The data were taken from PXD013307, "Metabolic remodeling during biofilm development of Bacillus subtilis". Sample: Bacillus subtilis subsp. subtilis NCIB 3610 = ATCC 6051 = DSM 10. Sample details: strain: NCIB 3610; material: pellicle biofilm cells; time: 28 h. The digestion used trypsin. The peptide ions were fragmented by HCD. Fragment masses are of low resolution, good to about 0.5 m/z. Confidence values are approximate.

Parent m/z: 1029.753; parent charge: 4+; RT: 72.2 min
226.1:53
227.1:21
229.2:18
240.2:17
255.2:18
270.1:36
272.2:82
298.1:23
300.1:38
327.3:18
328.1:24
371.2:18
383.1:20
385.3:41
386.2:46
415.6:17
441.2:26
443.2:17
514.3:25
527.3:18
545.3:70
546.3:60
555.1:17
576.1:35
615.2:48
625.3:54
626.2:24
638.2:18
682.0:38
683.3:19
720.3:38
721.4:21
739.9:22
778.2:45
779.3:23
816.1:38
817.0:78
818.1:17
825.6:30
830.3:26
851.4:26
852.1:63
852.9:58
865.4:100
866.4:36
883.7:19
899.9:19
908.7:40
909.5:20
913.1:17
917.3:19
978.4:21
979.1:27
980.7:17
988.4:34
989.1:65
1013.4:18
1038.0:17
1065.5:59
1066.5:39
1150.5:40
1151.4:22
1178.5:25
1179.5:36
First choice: APEPPEVWEDVLDATAYGSIC(cam)PQPSDLLSLSYTELPR
Confidence in the match: 0.90
Modified residues: carbamidomethylation on C21; Theoretical neutral mass: 4114.9721 Da; Intensity explained: 37%; Backbone bonds with an ion: 14 of 36; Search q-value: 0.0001; Protein: Para-nitrobenzyl esterase (pnbA, P37967); Location: 41-77; Organism: Bacillus subtilis; Precursor neutral mass: 4114.983 Da; Stretches of unproven order: A1-E3, P4-V7, W8-D10, V11-I20, P22-L27, P36-R37
Ion assignments: {"272.2": "y2", "385.3": "y3", "514.3": "y4", "615.2": "y5", "778.2": "y6", "865.4": "y7", "978.4": "y8", "1065.5": "y9", "1178.5": "y10", "908.7": "y16++", "988.4": "y17++", "298.1": "b3", "720.3": "b7", "1150.5": "b10", "270.1": "a3", "721.4": "b7 M+1", "779.3": "y6 M+1", "866.4": "y7 M+1", "1066.5": "y9 M+1", "1151.4": "b10 M+1"}